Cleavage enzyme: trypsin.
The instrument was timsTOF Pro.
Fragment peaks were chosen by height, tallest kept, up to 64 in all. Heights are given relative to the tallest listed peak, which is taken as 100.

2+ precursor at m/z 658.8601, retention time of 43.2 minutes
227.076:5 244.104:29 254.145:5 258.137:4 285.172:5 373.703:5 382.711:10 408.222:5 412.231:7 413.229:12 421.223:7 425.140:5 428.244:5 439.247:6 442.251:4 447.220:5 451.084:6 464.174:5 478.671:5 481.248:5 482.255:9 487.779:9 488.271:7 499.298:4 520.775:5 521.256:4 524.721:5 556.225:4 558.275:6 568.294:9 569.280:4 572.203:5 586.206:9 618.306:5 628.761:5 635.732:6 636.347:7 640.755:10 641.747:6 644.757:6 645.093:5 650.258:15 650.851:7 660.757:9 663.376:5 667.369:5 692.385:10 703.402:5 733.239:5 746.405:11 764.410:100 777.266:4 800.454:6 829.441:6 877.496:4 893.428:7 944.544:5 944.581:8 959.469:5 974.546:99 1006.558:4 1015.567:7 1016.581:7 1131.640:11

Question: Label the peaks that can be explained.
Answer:
mz,ion
244.104,b2+
382.711,y6++
421.223,y3+
439.247,y7++
481.248,internal PVFH
487.779,y8++
521.256,internal VFHH
568.294,y4+
618.306,internal PVFHH
667.369,y5+
764.410,y6+
877.496,y7+
974.546,y8+
1015.567,b9-H2O+

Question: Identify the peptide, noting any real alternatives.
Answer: WGVPIPVFHHK
Match confidence: 0.99

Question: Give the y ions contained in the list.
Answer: y3, y4, y5, y6, y7 and y8.